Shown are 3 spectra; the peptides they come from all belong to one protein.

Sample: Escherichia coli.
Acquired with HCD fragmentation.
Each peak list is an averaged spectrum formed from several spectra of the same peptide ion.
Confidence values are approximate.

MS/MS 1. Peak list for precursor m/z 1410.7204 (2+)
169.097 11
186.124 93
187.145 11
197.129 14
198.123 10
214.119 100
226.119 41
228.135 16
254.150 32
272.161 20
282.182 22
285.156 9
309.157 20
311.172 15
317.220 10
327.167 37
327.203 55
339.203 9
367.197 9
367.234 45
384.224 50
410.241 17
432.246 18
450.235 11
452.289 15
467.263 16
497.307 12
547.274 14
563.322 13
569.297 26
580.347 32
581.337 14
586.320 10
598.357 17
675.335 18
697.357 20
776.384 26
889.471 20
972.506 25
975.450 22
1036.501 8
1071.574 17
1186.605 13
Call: NVLGLTLPQTLEQYDVM(ox)LTQDDAVK
Certainty: 99%
Next best: none found
Identified fragments: 214.119 = b2, 186.124 = a2, 327.203 = b3, 384.224 = b4, 226.119 = int(PQ), 327.167 = int(PQT), 580.347 = b6-18, 254.150 = int(GLT-18), 776.384 = y7, 569.297 = int(PQTLE), 972.506 = y9-64, 889.471 = y8, 272.161 = int(GLT), 697.357 = int(PQTLEQ), 309.157 = int(PQT-18), 675.335 = y6, 432.246 = y4, 1071.574 = y10-64, 598.357 = b6, 547.274 = y5, 581.337 = b6-17, 1186.605 = y11-64, 497.307 = b5, 317.220 = y3, 198.123 = int(PQ-28), 367.197 = b4-17, 339.203 = int(LPQ), 1036.501 = y9

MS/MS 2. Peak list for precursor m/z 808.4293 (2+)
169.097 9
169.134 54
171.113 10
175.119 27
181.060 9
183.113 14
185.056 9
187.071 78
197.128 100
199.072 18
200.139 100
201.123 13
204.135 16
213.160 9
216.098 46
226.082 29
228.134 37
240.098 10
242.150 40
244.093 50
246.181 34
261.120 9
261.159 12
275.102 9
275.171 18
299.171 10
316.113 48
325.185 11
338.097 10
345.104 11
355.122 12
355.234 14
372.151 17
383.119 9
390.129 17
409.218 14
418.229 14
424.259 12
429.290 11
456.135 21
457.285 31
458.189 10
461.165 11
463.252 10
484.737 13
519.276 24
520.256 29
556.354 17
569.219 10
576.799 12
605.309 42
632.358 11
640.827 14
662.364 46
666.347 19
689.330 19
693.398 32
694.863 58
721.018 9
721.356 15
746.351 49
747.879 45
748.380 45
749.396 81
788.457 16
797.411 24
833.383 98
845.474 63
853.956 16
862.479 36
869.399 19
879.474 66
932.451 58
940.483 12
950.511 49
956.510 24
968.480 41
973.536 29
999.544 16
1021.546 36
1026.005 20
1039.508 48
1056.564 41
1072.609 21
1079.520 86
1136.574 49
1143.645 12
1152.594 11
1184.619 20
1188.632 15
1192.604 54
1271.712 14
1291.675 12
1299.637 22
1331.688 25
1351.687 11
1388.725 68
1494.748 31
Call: NIPVIFVSGGPMEAGK
Certainty: 99%
Next best: none found
Identified fragments: 200.139 = a2, 833.383 = y9, 1079.520 = y11, 1388.725 = y14, 694.863 = y14^2+, 932.451 = y10, 1192.604 = y12, 746.351 = y8, 228.134 = b2, 457.285 = int(PVIF), 689.330 = y7, 275.171 = y3, 556.354 = int(PVIFV), 204.135 = y2, 1291.675 = y13, 424.259 = b4, 325.185 = b3

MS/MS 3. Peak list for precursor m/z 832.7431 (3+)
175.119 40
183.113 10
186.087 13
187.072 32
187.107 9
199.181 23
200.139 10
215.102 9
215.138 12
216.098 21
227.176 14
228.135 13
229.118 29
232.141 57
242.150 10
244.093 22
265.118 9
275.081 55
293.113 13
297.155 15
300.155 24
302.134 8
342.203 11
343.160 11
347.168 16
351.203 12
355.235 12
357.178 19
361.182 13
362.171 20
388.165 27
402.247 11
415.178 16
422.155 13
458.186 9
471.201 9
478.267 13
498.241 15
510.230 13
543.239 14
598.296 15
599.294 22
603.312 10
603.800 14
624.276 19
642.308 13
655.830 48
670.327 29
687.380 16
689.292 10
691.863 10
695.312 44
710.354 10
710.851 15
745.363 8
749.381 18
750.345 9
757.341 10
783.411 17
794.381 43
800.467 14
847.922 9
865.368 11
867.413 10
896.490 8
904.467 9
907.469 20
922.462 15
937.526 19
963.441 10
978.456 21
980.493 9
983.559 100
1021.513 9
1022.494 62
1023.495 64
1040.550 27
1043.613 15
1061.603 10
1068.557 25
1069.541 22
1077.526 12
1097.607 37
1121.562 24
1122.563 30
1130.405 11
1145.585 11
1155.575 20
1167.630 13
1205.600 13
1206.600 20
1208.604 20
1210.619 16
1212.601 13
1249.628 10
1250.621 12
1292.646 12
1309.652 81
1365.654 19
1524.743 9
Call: NC(cam)LTEALGLSQPGN(deam)GSLLATHADR
Certainty: 99%
Next best: none found
Identified fragments: 1309.652 = y13, 275.081 = b2, 175.119 = y1, 670.327 = y6, 388.165 = b3, 1040.550 = y10, 599.294 = y5, 1155.575 = y11, 783.411 = y7, 598.296 = y12-17^2+, 710.851 = y14-17^2+, 498.241 = y4, 361.182 = y3, 1212.601 = y12, 355.235 = int(ALGL), 242.150 = int(ALG), 689.292 = b6, 710.354 = y14-18^2+, 1524.743 = y15, 847.922 = y17^2+, 471.201 = b4-18, 904.467 = y18^2+, 896.490 = y8, 302.134 = int(TEA)

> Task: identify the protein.
Dihydroxy-acid dehydratase (ilvD, P05791).

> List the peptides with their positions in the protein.
NIPVIFVSGGPMEAGK (137-152), NCLTEALGLSQPGNGSLLATHADR (205-228), NVLGLTLPQTLEQYDVMLTQDDAVK (351-375).

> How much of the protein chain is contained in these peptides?
They account for 65 of the protein's 616 residues (11%).